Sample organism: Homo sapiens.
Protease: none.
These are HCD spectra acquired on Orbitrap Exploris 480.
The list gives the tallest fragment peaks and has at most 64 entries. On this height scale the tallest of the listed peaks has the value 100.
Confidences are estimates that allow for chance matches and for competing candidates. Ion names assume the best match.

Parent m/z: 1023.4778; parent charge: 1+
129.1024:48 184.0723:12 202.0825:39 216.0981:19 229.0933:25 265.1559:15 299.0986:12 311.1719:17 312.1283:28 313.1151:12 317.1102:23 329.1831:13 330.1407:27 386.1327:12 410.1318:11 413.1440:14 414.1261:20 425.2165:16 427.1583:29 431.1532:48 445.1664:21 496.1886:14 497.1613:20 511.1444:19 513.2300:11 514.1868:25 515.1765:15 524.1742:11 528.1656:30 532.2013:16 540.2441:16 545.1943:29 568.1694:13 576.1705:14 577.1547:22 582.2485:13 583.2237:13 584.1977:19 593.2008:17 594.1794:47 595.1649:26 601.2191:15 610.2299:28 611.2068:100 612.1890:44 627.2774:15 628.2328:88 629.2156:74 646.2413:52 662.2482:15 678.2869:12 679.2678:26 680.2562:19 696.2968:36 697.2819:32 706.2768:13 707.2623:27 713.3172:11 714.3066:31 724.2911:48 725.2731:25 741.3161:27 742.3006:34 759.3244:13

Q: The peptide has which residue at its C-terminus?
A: Valine [V].

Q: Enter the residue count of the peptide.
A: The peptide is 9 residues long.

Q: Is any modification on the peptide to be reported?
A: None.

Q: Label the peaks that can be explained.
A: 265.16 -> y2 | 202.08 -> b2 | 317.11 -> b3 | 431.15 -> b4 | 545.19 -> b5 | 646.24 -> b6 | 759.32 -> b7 | 413.14 -> b4-H2O | 414.13 -> b4-NH3 | 528.17 -> b5-NH3 | 628.23 -> b6-H2O | 629.22 -> b6-NH3 | 741.32 -> b7-H2O | 742.30 -> b7-NH3 | 311.17 -> internal NTI-H2O | 312.13 -> internal NNT-H2O | 329.18 -> internal NTI | 330.14 -> internal NNT | 445.17 -> internal DNNT

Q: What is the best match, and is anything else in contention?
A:
1. NSDNNTIFV [near certain]

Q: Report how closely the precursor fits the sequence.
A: Using the theoretical m/z of 1023.4742, one obtains an error of +3.6 ppm.

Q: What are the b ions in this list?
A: b2, b3, b4, b5, b6 and b7.

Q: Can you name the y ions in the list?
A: y2.

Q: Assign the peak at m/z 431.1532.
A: Identity of m/z 431.1532: b4 - the first 4 residues (NSDN), charge 1+.